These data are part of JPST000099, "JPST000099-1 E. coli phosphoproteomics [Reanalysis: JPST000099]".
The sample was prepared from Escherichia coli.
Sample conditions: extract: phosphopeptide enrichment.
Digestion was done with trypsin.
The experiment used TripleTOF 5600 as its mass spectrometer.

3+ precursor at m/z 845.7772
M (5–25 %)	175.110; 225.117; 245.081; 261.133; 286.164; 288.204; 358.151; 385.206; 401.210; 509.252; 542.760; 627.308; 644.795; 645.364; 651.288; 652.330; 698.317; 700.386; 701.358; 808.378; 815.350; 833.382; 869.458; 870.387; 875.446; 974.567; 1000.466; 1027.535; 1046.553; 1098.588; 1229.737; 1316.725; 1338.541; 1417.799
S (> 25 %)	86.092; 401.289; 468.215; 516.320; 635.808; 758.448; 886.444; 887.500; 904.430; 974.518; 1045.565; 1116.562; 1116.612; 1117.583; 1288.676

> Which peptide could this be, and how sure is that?
QLNENSFAITTSLAASEIEDLIR
Match probability: 99%
Not ruled out: -

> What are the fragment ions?
288.204: y2; 401.289: y3; 516.320: y4; 645.364: y5; 758.448: y6; 887.500: y7; 974.518: y8; 1045.565: y9; 1116.612: y10; 1316.725: y12; 833.382: b7; 904.430: b8; 869.458: y7-H2O; 1027.535: y9-H2O; 1098.588: y10-H2O; 700.386: y13-H2O++; 468.215: b4-NH3; 1000.466: b9-NH3; 245.081: ED internal; 401.210: ASEI internal

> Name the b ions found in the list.
b7 and b8.